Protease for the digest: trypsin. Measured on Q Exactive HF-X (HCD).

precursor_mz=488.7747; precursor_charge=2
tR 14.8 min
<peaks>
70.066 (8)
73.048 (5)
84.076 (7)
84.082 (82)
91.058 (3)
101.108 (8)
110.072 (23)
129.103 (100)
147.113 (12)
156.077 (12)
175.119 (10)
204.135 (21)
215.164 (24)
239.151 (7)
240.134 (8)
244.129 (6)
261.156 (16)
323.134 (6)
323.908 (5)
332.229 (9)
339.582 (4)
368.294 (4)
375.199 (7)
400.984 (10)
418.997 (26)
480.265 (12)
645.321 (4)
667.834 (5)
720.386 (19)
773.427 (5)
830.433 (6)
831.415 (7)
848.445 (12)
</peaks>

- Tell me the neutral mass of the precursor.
  It is 975.535 Da, since (m/z − 1.00728) × 2 gives that value.

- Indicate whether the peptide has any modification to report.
  No, none.

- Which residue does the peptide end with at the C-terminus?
  Lysine [K].

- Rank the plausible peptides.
  - KQSDSVKGK - secure, 99%

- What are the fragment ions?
  147.113 = y1, 204.135 = y2, 332.229 = y3, 720.386 = y7, 848.445 = y8, 645.321 = b6, 773.427 = b7, 830.433 = b8, 129.103 = y1-18, 831.415 = y8-17, 239.151 = b2-18, 240.134 = b2-17, 101.108 = a1, 480.265 = precursor-17(2+), 84.082 = imm(K-17)

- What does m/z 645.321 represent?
  The ion at m/z 645.321 is b6, corresponding to the first 6 residues (KQSDSV), charge 1+.

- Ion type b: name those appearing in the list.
  b6, b7 and b8.

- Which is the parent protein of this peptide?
  Small EDRK-rich factor 2 (Serf2, P84102), residues 17 to 25.